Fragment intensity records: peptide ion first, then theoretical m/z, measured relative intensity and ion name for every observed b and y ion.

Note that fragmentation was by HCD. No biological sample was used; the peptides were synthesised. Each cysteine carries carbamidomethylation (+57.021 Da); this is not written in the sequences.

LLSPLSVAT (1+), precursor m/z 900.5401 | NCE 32
587.340,1000 y6; 411.260,452 b4; 314.207,358 b3; 227.175,312 b2; 611.376,229 b6; 524.344,222 b5
710.445,171 b7; 191.103,165 y2; 377.203,83 y4; 781.482,71 b8; 290.171,30 y3

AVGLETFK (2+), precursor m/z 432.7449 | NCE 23
694.377,1000 y6; 171.113,317 b2; 397.226,79 y7++; 524.271,49 y4; 637.356,47 y5; 147.113,44 y1
228.134,33 b3; 395.229,31 y3; 793.445,27 y7; 294.181,13 y2; 571.309,11 b6; 341.218,10 b4

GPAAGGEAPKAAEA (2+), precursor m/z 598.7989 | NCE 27
900.442,1000 y10; 226.119,927 b3; 297.156,744 b4; 586.320,580 y6; 155.081,458 b2; 971.479,442 y11
554.275,415 b13++; 843.421,333 y9; 657.357,332 y7; 611.278,269 b8; 354.177,265 b5; 1042.516,203 y12
570.288,191 y13++; 540.241,174 b7; 978.500,170 b12; 219.098,116 y2; 411.199,107 b6; 786.399,106 y8
489.754,94 b12++; 907.463,67 b11; 454.235,63 b11++; 361.172,43 y4; 290.135,40 y3; 489.267,38 y5
836.426,35 b10; 708.331,23 b9; 521.762,17 y12++; 1107.543,17 b13; 486.243,15 y11++; 418.717,6 b10++

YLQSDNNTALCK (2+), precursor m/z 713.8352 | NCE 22
575.761,1000 y10++; 1022.457,876 y9; 1150.516,524 y10; 307.143,488 y2; 277.155,372 b2; 405.213,325 b3
420.228,263 y3; 935.425,216 y8; 632.304,192 y11++; 820.398,177 y7; 147.113,147 y1; 491.265,135 y4
592.312,124 y5; 936.406,111 b8; 1120.527,105 b10; 706.355,88 y6; 607.272,76 b5; 1007.443,67 b9
492.245,62 b4; 1280.558,42 b11; 835.358,33 b7; 721.315,22 b6

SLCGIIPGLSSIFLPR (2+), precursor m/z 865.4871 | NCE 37
1086.631,1000 y10; 1199.715,190 y11; 418.175,148 b4; 201.123,114 b2; 272.172,70 y2; 531.260,67 b5
175.119,64 y1; 1369.820,63 y13; 819.472,62 y7; 361.154,59 b3; 989.578,56 y9; 732.440,43 y6
532.324,26 y4

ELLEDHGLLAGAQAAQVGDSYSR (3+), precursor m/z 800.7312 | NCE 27
684.295,1000 y6; 783.363,757 y7; 911.422,480 y8; 982.459,456 y9; 709.867,426 b14++; 674.349,296 b13++
1053.496,279 y10; 1219.632,249 b12; 512.246,229 y4; 1091.573,204 b10; 907.452,188 b8; 1020.536,184 b9
175.119,146 y1; 745.386,138 b15++; 627.273,126 y5; 243.134,124 b2; 610.320,115 b12++; 1148.595,112 b11
1079.530,89 y21++

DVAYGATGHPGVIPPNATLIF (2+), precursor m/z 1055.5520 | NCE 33
1238.616,1000 b13; 286.140,521 b3; 872.488,439 y8; 1125.532,354 b12; 215.103,326 b2; 279.170,249 y2
809.405,89 b17++; 859.928,88 b18++; 449.203,64 b4; 668.338,60 b14++; 1026.464,57 b11; 506.225,53 b5
166.086,50 y1; 916.471,48 b19++; 678.309,42 b7; 735.331,31 b8; 619.812,30 b13++; 775.435,23 y7
773.886,23 b16++; 392.254,21 y3; 716.865,21 b15++; 1335.669,17 b14; 969.442,12 b10; 985.572,11 y9
973.013,10 b20++; 563.270,8 b12++

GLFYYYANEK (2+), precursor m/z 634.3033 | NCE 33
787.362,1000 y6; 950.425,614 y7; 624.299,603 y5; 461.235,402 y4; 318.181,361 b3; 390.198,314 y3
171.113,248 b2; 1097.494,228 y8; 276.155,83 y2; 147.113,65 y1; 481.245,22 b4; 394.185,11 y6++
475.716,9 y7++; 644.308,8 b5; 549.251,5 y8++

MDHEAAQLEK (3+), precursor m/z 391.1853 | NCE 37
147.113,1000 y1; 384.134,371 b3; 513.176,294 b4; 584.213,232 b5; 276.155,231 y2; 389.239,210 y3
655.250,122 b6; 517.298,50 y4

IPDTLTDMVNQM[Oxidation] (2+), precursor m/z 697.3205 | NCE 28
166.053,1000 y1; 408.155,446 y3; 986.486,444 b9; 887.418,425 b8; 294.112,351 y2; 756.377,251 b7
1228.588,204 b11; 1100.529,160 b10; 540.303,139 b5; 427.219,118 b4; 641.350,59 b6; 638.264,58 y5
507.223,47 y4; 326.171,39 b3

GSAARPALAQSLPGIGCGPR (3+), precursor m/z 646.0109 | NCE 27
813.404,1000 y8; 407.205,405 y8++; 505.773,177 b11++; 1123.622,148 b12; 795.447,92 b9; 1010.538,82 b11
724.404,73 b16++; 724.410,73 b8; 546.245,72 y5; 462.257,68 b10++; 716.351,60 y7; 562.315,59 b12++
398.227,51 b9++; 1013.520,47 y10; 923.506,30 b10; 443.236,29 b5; 659.329,22 y6; 926.488,21 y9
463.747,20 y9++; 1141.578,8 y11; 216.098,8 b3; 287.135,8 b4; 825.449,7 y16++; 175.119,4 y1